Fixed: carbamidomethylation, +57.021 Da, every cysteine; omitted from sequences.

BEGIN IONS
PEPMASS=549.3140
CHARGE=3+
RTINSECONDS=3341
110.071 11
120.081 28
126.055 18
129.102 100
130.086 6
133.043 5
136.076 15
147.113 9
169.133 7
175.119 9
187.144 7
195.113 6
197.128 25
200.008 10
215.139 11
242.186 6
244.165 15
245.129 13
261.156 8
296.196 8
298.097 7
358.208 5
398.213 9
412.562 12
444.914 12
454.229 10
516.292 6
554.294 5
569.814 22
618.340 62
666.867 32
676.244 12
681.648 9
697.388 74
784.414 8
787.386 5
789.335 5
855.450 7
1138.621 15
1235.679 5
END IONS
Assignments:
147.11  y1
244.17  y2
1138.62  y11
569.81  y11²⁺
1235.68  y12
618.34  y12²⁺
666.87  y13²⁺
444.91  y13³⁺
215.14  b2
129.10  y1-H2O
130.09  y1-NH3
197.13  b2-H2O
296.20  b3-H2O
187.14  a2
Peptide call: LTVPPPSGVDRPVSPK [highly likely]
PTMs: none | Precursor error: +0.2 ppm | Explained intensity: 52% | Backbone bonds with an ion: 6 of 15 | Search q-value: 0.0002 | Source protein: GMP synthase (glutamine-hydrolyzing) (GEV33_011216, A0A8J6HC16) | Residues: 1606-1621

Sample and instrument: The sample analysed here came from Tenebrio molitor. The sample: material: ovary; time: 1 days post-eclosion. Digestion: trypsin. MS2 spectra: HCD, acquired on Q Exactive HF.